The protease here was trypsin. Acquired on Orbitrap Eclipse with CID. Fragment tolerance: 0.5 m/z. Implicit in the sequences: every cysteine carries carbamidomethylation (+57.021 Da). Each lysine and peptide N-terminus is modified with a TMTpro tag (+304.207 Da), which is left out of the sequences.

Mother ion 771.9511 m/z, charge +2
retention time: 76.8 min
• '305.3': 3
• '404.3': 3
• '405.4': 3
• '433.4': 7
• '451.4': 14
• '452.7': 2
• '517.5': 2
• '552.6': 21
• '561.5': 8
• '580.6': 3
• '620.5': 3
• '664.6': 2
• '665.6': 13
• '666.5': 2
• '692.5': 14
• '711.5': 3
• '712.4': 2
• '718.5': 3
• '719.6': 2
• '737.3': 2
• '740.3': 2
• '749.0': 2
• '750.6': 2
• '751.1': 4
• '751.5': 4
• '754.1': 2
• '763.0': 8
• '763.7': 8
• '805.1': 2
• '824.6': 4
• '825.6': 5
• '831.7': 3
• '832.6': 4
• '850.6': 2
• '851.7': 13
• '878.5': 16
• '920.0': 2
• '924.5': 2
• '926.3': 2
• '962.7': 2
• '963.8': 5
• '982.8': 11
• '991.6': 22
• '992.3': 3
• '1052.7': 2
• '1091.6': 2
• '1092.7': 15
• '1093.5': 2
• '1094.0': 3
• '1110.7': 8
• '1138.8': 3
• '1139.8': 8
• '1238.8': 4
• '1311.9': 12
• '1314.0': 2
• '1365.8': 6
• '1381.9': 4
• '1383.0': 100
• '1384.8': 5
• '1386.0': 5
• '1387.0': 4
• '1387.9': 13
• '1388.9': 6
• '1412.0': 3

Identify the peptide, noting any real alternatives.
QQMWITK - confident, 99%

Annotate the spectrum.
ion	m/z
y1	451.4
y2	552.6
b2	561.5
y3	665.6
y3 13C	666.5
b3	692.5
p-H2O++	763.0
a4	850.6
y4	851.7
b4	878.5
y5	982.8
b5	991.6
b6	1092.7
y6	1110.7